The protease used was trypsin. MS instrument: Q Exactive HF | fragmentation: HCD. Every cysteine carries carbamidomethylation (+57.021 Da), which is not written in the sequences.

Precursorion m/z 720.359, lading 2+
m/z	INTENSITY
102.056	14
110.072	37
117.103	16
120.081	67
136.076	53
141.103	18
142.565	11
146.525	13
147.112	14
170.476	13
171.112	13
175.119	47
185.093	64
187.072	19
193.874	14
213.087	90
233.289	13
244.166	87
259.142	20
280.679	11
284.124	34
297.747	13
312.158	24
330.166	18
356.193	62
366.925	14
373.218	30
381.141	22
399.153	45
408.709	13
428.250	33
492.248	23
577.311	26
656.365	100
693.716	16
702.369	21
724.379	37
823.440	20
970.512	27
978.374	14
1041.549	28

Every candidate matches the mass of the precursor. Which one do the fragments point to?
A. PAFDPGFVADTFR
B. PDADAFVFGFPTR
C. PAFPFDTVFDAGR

Answer B: PDADAFVFGFPTR.

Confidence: 99%
Peak assignments: 120.081 [imm. F] | 175.119 [y1] | 185.093 [a2] | 187.072 [internal-DA] | 213.087 [b2] | 259.142 [y2-NH3] | 284.124 [b3] | 356.193 [y3-NH3] | 373.218 [y3] | 381.141 [b4-H2O] | 399.153 [b4] | 577.311 [y5] | 724.379 [y6] | 823.440 [y7] | 970.512 [y8] | 1041.549 [y9]